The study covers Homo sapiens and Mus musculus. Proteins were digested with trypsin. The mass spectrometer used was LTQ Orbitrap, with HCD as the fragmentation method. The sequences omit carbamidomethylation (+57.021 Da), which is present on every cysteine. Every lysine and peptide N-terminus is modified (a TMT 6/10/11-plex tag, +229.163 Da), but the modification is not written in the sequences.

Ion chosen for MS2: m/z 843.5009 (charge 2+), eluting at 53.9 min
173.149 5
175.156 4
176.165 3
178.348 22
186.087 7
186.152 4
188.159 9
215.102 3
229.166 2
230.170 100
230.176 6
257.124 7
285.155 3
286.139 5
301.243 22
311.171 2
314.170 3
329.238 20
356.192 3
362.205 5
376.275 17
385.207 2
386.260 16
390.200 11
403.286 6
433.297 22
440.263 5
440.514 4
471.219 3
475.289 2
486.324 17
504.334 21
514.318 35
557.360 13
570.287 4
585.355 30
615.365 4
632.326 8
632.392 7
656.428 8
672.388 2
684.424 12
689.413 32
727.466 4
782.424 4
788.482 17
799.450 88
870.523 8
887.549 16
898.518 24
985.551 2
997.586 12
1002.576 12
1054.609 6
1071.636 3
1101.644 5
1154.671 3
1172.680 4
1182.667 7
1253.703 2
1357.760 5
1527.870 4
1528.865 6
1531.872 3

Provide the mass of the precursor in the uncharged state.
1684.987 Da, calculated as (m/z − 1.00728) × 2.

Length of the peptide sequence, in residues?
13 residues in total.

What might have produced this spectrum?
VGQAVDVVGQAGK (confident)

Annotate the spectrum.
internal GQ at 186.087, internal VD at 215.102, intact tag at 230.170, internal GQA at 257.124, internal VGQ at 285.155, internal AVD at 286.139, a1 at 301.243, internal VDV at 314.170, b1 at 329.238, internal GQAV at 356.192, y1 at 376.275, internal AVDV at 385.207, b2 at 386.260, y2 at 433.297, a3 at 486.324, y3 at 504.334, b3 at 514.318, a4 at 557.360, b4 at 585.355, y4-NH3 at 615.365, y4 at 632.392, a5 at 656.428, y5-NH3 at 672.388, b5 at 684.424, y5 at 689.413, b6-NH3 at 782.424, y6 at 788.482, b6 at 799.450, y7-NH3 at 870.523, y7 at 887.549, b7 at 898.518, y8-NH3 at 985.551, b8 at 997.586, y8 at 1002.576, b9 at 1054.609, y9 at 1101.644, y10-H2O at 1154.671, y10 at 1172.680, b10 at 1182.667, b11 at 1253.703, y12 at 1357.760